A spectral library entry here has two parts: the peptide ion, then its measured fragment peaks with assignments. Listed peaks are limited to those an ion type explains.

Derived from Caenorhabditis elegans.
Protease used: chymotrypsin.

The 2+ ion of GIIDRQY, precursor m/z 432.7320
136.076 / 8% immonium Y
143.118 / 100% a2
171.113 / 15% b2
182.081 / 6% y1
201.124 / 3% ID-CO internal
229.119 / 3% ID internal
272.136 / 8% DR internal
292.129 / 6% y2-H2O
310.140 / 3% y2
385.220 / 17% IDR internal
400.194 / 2% DRQ internal
449.215 / 11% y3-NH3
466.241 / 35% y3
513.279 / 5% IDRQ internal
555.325 / 3% b5
564.242 / 10% y4-NH3
581.268 / 60% y4
677.327 / 6% y5-NH3
694.352 / 91% y5
Certainty: 99%

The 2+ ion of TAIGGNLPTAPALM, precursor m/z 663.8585
141.102 / 30% AP-CO internal
145.097 / 16% a2
150.059 / 66% y1
169.097 / 100% AP internal
173.092 / 31% b2
240.134 / 18% APA internal
252.134 / 22% PTA-H2O internal
263.143 / 73% y2
270.145 / 16% PTA internal
282.181 / 61% PAL internal
286.177 / 17% b3
342.177 / 30% IGGN internal
431.232 / 77% y4
438.235 / 30% PTAPA internal
496.252 / 29% b6-H2O
514.262 / 32% b6
551.318 / 18% PTAPAL internal
599.351 / 15% a7
609.335 / 27% b7-H2O
627.346 / 64% b7
700.370 / 16% y7
807.436 / 20% b9-H2O
878.473 / 56% b10-H2O
896.482 / 40% b10
Certainty: 99%